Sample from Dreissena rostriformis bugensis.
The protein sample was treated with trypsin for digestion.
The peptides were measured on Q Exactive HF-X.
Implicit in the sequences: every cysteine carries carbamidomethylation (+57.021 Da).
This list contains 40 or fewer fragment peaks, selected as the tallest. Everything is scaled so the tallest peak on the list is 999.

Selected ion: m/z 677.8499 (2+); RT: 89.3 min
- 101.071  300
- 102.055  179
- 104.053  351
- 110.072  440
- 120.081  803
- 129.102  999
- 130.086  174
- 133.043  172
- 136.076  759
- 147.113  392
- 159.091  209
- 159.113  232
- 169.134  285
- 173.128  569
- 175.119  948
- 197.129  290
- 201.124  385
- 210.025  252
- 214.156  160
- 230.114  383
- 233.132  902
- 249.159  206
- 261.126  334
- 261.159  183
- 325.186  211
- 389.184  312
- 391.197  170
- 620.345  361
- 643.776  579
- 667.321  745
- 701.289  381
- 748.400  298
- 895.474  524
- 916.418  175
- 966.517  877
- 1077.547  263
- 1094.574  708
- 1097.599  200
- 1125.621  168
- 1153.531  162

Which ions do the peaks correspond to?
  175.119 y1 +R
  620.345 y5
  748.400 y6 +Q
  895.474 y7 +F
  966.517 y8 +A
  1094.574 y9 +Q
  261.126 b2 +M(ox)L
  389.184 b3 +Q
  1077.547 y9-NH3
  197.129 b2-CH4SO
  325.186 b3-CH4SO
  916.418 b8-H2O
  233.132 a2
  101.071 immonium Q
  104.053 immonium M
  120.081 immonium F

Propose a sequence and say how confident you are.
1) M(ox)LQAFQAQFVR [99%]

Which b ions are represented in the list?
b2 and b3.